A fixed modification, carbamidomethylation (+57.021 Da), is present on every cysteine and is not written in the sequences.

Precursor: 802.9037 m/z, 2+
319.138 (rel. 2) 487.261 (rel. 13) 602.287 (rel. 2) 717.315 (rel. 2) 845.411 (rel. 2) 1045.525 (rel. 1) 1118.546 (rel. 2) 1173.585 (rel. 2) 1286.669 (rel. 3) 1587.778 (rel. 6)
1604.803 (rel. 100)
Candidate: LAETQEEISAEVSAK
Probability correct: 60%
Close rivals: anything else - 40%
Precursor neutral mass: 1603.793 Da
Peak annotations:
ion	m/z
precursor	1604.803
y11-17	1173.585
y10-17	1045.525

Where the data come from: Source species: Homo sapiens. Experimental condition: strain: Caco-2; material: cells. The proteins underwent trypsin digestion. For these measurements the instrument was Q Exactive. The software merged each recognised isotope cluster into one peak at charge 1.